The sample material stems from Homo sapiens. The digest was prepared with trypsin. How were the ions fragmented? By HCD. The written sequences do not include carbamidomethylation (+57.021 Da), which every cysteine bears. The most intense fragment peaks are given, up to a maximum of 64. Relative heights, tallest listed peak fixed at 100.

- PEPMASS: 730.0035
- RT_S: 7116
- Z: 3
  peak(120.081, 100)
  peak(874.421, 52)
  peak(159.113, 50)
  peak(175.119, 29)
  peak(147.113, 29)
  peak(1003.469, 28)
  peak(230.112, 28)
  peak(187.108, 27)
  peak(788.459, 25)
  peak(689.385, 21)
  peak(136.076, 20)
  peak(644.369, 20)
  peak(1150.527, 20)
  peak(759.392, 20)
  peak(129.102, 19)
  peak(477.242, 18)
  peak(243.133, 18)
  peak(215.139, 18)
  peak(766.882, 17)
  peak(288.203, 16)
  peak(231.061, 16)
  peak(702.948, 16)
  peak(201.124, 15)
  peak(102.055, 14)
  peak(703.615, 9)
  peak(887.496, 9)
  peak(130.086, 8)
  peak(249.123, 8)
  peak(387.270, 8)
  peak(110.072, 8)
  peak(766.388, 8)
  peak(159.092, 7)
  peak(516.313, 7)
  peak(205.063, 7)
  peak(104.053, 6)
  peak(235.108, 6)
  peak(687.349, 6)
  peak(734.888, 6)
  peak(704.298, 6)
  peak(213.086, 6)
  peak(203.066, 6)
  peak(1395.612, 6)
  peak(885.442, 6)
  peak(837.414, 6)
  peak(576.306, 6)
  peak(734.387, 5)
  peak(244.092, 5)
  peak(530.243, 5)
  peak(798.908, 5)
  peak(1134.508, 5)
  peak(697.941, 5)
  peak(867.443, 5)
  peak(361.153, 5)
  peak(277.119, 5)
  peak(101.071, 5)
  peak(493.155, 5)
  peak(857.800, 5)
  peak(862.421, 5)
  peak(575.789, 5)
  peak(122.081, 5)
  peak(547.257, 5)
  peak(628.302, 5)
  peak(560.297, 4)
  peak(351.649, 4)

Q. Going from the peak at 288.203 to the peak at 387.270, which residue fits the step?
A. A difference of 99.067 is observed; it matches valine (V), residue mass 99.068.

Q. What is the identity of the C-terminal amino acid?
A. It is arginine (R).

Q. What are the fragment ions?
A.
ion	m/z
y1 +R	175.119
y2 +I	288.203
y3 +V	387.270
y4 +E	516.313
y5 +Q	644.369
y6 +D	759.392
y7 +D	874.421
y8 +E	1003.469
y9 +F	1150.527
y12 +GST	1395.612
b2 +SV	187.108
b5 +TQM	547.257
b6-H2O	628.302
a2	159.113
int VT	201.124
int DD-CO	203.066
int M(ox)G	205.063
int TQ	230.112
int DD	231.061
int DQ	244.092
int TF	249.123
int FE	277.119
int TQM	361.153
imm(Q)	101.071
imm(E)	102.055
imm(M)	104.053
imm(F)	120.081

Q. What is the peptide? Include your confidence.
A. SVTQMVM(ox)GSTFEDDQEVIR - 95%; alternatively SVTQM(ox)VMGSTFEDDQEVIR - 5%

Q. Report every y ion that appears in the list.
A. y1, y2, y3, y4, y5, y6, y7, y8, y9 and y12.

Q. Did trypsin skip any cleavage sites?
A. None present.

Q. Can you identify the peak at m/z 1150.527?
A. The identity of the m/z 1150.527 peak is y9: the last 9 residues (FEDDQEVIR), charge 1+.